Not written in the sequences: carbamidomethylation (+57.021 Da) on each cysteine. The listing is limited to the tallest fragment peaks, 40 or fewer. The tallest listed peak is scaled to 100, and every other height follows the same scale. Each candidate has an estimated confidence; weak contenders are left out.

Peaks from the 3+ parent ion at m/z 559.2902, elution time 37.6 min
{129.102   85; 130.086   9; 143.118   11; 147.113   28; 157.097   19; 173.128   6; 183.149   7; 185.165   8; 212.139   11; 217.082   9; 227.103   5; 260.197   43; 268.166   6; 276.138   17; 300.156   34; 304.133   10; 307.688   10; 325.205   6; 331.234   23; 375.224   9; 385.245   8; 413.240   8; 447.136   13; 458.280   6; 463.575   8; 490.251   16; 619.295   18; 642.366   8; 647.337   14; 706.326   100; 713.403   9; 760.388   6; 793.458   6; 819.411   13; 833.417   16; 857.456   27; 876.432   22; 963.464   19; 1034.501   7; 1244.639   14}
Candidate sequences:
1) GVM(+15.99)KPIASGLSEDDLK (confidence 99%)
PTMs: oxidation on M3 | Calculated monoisotopic mass: 1674.8498 Da | Matched intensity: 73% | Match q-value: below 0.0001 | From protein: Cytochrome c-like protein (SMUL_2501, A0AA86AN09) | Species: Sulfurospirillum multivorans | Neutral mass: 1674.849 Da | Stretches of unproven order: G1-V2, P5-I6
Annotated peaks: a(2) at 129.102, y(1)-NH3 at 130.086, y(1) at 147.113, b(2) at 157.097, internal SE at 217.082, y(2) at 260.197, a(3) at 276.138, b(3) at 304.133, y(3) at 375.224, internal SEDD at 447.136, y(4) at 490.251, y(5) at 619.295, b(6) at 642.366, y(6) at 706.326, b(7) at 713.403, y(14)^2 at 760.388, b(9)-CH4SO at 793.458, y(7) at 819.411, b(9) at 857.456, y(8) at 876.432, y(9) at 963.464, y(10) at 1034.501, y(12) at 1244.639

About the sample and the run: The study covers Sulfurospirillum multivorans and Sulfurospirillum cavolei NBRC 109482. Sample details: material: cells; extract: crude extract, short SDS gel cleanup. Digestion: trypsin. Mass spectrometer Orbitrap Fusion, fragmentation HCD.